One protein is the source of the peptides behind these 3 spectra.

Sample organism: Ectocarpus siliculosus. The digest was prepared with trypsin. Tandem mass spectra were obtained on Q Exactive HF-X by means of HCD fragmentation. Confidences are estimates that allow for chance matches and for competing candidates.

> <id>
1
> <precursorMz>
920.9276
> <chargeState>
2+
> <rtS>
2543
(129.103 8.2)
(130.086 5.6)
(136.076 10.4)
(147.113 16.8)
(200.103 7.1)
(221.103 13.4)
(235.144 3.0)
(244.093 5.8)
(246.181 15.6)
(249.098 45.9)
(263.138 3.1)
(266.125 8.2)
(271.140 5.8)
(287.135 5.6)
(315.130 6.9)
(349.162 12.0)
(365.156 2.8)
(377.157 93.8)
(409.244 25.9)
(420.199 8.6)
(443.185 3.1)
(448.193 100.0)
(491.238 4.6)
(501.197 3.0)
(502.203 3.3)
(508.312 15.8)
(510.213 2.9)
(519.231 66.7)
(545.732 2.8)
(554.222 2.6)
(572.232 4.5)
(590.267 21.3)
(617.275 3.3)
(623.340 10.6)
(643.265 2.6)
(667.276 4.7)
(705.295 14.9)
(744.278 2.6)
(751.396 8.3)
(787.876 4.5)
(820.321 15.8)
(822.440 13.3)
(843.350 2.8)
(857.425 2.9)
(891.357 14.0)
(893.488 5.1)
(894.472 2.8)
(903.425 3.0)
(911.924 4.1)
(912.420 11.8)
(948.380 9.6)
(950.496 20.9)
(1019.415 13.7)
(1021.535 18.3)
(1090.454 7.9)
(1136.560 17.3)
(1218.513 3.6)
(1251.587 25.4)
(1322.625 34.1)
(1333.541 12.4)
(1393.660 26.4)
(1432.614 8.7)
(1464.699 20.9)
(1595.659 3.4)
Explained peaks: 129.103: y(1)-18 | 130.086: y(1)-17 | 136.076: Imm-Y | 147.113: y(1) | 200.103: internal QA | 221.103: a(2) | 235.144: internal VY-28 | 244.093: internal QD | 246.181: y(2) | 249.098: b(2) | 263.138: internal VY | 266.125: internal HQ | 271.140: internal QAA | 315.130: internal AQD | 349.162: a(3) | 377.157: b(3) | 409.244: y(3) | 420.199: a(4) | 448.193: b(4) | 491.238: a(5) | 502.203: b(5)-17 | 508.312: y(4) | 510.213: b(11)^2 | 519.231: b(5) | 545.732: b(12)^2 | 590.267: b(6) | 623.340: y(5) | 667.276: b(14)^2 | 705.295: b(7) | 751.396: y(6) | 787.876: y(16)-18^2 | 820.321: b(8) | 822.440: y(7) | 891.357: b(9) | 911.924: p-18^2 | 912.420: p-17^2 | 948.380: b(10) | 950.496: y(9) | 1019.415: b(11) | 1021.535: y(10) | 1090.454: b(12) | 1136.560: y(11) | 1218.513: b(13) | 1251.587: y(12) | 1322.625: y(13) | 1333.541: b(14) | 1393.660: y(14) | 1432.614: b(15) | 1464.699: y(15) | 1595.659: b(16)
Possible identities:
1) [-17.0265]-QHQAAADDAGAAQDVYVK, 99%

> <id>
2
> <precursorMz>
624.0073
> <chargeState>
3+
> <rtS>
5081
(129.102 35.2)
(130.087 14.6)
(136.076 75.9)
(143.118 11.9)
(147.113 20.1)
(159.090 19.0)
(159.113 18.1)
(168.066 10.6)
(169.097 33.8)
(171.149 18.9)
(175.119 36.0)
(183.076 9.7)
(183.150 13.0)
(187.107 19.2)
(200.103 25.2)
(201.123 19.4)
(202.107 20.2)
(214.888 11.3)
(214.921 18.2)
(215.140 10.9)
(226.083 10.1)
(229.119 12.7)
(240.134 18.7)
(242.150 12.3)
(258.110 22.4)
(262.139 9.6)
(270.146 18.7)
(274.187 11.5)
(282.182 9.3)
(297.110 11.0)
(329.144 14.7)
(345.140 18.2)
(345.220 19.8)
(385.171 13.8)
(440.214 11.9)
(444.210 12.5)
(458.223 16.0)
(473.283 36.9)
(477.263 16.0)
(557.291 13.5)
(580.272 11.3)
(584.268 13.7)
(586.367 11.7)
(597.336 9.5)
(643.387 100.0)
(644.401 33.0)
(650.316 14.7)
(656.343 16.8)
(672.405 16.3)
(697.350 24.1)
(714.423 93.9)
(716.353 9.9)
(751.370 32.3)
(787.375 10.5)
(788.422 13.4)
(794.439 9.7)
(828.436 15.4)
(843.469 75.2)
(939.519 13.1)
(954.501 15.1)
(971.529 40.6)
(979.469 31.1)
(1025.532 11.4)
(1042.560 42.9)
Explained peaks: 159.113: a(2) | 169.097: b(2)-18 | 175.119: y(1) | 187.107: b(2) | 200.103: internal AQ | 201.123: internal IS | 229.119: internal DI | 240.134: b(3)-18 | 242.150: internal LQ | 258.110: internal QE | 274.187: y(2) | 329.144: internal AQE | 345.140: internal SAAD | 345.220: y(3) | 444.210: b(5) | 473.283: y(4) | 477.263: y(9)-18^2 | 557.291: b(6) | 586.367: y(5) | 643.387: y(6) | 697.350: b(8)-18 | 714.423: y(7) | 828.436: b(9) | 843.469: y(8) | 954.501: y(9)-17 | 971.529: y(9) | 1025.532: y(10)-17 | 1042.560: y(10)
Possible identities:
1) VSAADISAIAQEAGLQAVR, 99%

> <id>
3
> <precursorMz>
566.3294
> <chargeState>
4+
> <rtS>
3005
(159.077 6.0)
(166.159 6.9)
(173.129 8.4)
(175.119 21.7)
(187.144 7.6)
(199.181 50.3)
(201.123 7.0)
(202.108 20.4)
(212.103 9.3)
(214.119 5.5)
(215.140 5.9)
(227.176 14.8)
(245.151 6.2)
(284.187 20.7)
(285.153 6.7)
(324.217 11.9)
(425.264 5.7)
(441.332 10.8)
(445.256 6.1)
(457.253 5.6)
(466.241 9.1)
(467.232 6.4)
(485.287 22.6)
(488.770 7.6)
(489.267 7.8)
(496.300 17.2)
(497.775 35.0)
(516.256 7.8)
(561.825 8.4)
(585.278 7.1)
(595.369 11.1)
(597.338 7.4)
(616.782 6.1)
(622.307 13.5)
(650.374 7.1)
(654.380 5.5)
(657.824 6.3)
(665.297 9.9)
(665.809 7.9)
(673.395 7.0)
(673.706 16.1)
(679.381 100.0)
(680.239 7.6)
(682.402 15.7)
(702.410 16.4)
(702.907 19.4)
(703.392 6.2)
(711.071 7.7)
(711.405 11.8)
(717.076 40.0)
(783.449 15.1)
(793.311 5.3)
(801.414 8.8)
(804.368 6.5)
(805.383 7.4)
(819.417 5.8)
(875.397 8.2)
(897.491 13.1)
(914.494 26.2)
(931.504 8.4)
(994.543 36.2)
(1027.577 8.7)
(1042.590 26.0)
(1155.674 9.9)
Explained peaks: 173.129: internal LS-28 | 175.119: y(1) | 187.144: internal TL-28 | 199.181: a(2) | 201.123: internal LS | 212.103: internal PN | 215.140: internal TL | 227.176: b(2) | 425.264: y(3) | 488.770: y(9)-18^2 | 489.267: y(9)-17^2 | 496.300: y(4) | 497.775: y(9)^2 | 561.825: y(10)^2 | 595.369: y(5) | 650.374: y(17)^3 | 679.381: y(18)^3 | 682.402: y(6) | 717.076: y(19)^3 | 783.449: y(7) | 897.491: y(8) | 994.543: y(9) | 1027.577: b(9)
Possible identities:
1) ILSTLDREVLKPNTSVALHR, 99%

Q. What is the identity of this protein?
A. AAA+ ATPase domain-containing protein (Esi_0079_0040, D7G6R8).

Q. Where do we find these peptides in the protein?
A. QHQAAADDAGAAQDVYVK (24-41), ILSTLDREVLKPNTSVALHR (113-132), VSAADISAIAQEAGLQAVR (366-384).

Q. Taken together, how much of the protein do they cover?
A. covered=57; length=415 residues; coverage=14%